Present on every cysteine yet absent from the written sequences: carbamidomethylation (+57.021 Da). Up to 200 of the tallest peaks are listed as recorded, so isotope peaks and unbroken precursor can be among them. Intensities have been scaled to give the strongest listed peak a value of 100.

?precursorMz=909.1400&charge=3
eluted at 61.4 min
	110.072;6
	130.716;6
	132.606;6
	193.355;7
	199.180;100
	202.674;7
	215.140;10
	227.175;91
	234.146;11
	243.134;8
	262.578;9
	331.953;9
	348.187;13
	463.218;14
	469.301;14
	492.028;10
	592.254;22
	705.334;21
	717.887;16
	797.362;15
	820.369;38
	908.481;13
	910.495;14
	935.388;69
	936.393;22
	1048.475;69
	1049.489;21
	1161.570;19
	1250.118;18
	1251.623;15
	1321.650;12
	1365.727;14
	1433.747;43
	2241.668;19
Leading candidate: IIIEVTEMLHNASLLIDDIEDNSK, fairly high, 90%
Mods: none; Molecular formula: C118H197N29O42S; Share of listed intensity explained: 75%; Bond coverage: 11 of 23; Source protein: Geranylgeranyl pyrophosphate synthase (GGPS1, O95749); Position in protein: 48-71; Order taken from the database: I3-E4, V5-L14, S23-K24
Identified fragments:
- imm H, 110.072
- a2, 199.180
- internal IE-CO, 215.140
- b2, 227.175
- y2, 234.146
- internal IE, 243.134
- y3, 348.187
- y4, 463.218
- b4, 469.301
- y5, 592.254
- y6, 705.334
- y7, 820.369
- y8, 935.388
- y8 isotope, 936.393
- y9, 1048.475
- y10, 1161.570
- y22++, 1250.118
- b13-H2O, 1433.747

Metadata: organism=Homo sapiens. These are HCD spectra.